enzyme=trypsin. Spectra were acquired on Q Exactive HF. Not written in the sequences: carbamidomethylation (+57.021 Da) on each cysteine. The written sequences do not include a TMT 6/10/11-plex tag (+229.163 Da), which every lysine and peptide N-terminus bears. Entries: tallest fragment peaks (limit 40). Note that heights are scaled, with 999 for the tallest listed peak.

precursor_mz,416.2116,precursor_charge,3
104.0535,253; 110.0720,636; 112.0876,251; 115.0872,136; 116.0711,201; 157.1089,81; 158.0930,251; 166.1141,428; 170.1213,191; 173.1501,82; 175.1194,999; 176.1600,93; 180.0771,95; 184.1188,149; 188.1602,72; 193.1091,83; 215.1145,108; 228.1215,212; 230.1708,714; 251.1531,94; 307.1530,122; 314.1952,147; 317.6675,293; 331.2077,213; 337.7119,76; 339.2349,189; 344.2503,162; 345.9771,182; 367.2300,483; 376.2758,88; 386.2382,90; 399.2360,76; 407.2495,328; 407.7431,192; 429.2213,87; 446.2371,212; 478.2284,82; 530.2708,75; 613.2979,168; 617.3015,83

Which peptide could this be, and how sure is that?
{"HMDSTDRR": "good"}

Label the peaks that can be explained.
y1 at 175.1194 | y2^2 at 166.1141 | y5^2 at 317.6675 | b1 at 367.2300 | b1^2 at 184.1188 | b3 at 613.2979 | b3^2 at 307.1530 | y1-H2O at 157.1089 | y1-NH3 at 158.0930 | y2-NH3 at 314.1952 | y3-NH3 at 429.2213 | y3-NH3^2 at 215.1145 | y4-NH3 at 530.2708 | y5-NH3 at 617.3015 | a1 at 339.2349 | imm M at 104.0535 | imm H at 110.0720 | imm R-NH3 at 112.0876 | cleaved tag at 230.1708

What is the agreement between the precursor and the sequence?
That is an error of +3.4 ppm, since the calculated m/z is 416.2102.

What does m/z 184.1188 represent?
It is b1^2 at m/z 184.1188: the first residue (H), charge 2+.

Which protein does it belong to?
Rho GTPase-activating protein 10 (Arhgap10, Q6Y5D8), residues 328 to 335.